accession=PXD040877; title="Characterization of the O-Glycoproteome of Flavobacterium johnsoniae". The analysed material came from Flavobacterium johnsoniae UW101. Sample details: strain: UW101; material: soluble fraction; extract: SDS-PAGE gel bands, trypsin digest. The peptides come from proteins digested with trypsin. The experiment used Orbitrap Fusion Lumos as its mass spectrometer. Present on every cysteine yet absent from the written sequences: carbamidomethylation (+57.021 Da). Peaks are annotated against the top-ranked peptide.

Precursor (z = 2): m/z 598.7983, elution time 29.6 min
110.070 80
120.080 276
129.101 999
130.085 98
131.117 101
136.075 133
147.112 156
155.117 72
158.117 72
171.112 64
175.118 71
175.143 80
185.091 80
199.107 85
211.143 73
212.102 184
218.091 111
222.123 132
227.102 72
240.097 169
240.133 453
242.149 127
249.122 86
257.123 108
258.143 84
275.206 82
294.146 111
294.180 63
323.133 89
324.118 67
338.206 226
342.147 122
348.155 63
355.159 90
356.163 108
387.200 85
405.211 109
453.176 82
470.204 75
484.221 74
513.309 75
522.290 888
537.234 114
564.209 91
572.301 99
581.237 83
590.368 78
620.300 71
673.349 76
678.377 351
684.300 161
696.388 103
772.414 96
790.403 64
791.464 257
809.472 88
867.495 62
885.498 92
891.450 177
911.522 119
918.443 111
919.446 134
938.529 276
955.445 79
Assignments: 147.11 -> y1, 294.15 -> y2, 537.23 -> y5, 684.30 -> y6, 955.45 -> y9, 242.15 -> b2, 513.31 -> b5, 129.10 -> y1-H2O, 130.09 -> y1-NH3, 620.30 -> y6-CH4SO, 790.40 -> y8-CH4SO, 891.45 -> y9-CH4SO, 120.08 -> F immonium
Sequence: IQTGIFGADM[+15.9949]K (confidence 0.90)
Modified residues: oxidation on M10 | Mass error: -7.2 ppm | Bond coverage: 5 of 10 | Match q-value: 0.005 | Protein match: D-aminoacyl-tRNA deacylase (dtd, A5FMN0) | Location: 121-131 | Neutral mass: 1195.582 Da
Probably mixed in: TPLLVTPEQAK [z=2] - 199.11 -> b2, 572.30 -> y5, 673.35 -> y6, 772.41 -> y7, 885.50 -> y8